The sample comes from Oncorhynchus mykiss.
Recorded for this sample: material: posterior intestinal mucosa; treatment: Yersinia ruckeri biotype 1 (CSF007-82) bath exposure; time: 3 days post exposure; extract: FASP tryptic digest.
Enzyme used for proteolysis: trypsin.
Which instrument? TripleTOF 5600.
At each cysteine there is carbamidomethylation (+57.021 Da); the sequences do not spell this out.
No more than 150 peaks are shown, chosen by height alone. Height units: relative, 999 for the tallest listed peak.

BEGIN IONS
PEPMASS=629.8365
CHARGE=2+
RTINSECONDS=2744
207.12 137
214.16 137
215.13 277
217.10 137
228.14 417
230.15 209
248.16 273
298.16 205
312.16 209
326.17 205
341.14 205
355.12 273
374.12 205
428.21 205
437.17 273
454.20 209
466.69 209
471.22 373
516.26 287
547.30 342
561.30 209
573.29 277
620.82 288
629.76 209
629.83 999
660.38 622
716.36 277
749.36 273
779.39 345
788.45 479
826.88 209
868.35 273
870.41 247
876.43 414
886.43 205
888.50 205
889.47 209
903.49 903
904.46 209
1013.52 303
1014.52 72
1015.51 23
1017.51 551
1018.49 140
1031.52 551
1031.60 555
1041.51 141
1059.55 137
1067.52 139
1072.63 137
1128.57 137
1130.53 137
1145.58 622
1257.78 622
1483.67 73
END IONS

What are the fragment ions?
y_2: 248.16
y_5: 547.30
y_6: 660.38
y_7: 788.45
y_8: 903.49
y_9: 1031.52
y_10: 1145.58
y_10²⁺: 573.29
b_2: 228.14
b_4: 471.22
y_9-H2O: 1013.52
y_10-NH3: 1128.57
b_4-NH3: 454.20
precursor-H2O²⁺: 620.82
precursor²⁺: 629.83
internal QLDA: 428.21
y_9-H2O M+1: 1014.52

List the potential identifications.
LNQDQLDALTK (prob. 0.99)

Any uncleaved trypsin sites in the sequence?
The peptide contains none.

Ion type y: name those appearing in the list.
y2, y5, y6, y7, y8, y9 and y10.

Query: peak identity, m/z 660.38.
The ion y_6 accounts for m/z 660.38: the last 6 residues (LDALTK), charge 1+.

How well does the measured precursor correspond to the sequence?
The calculated m/z equals 629.8355; accordingly, the error equals +1.6 ppm.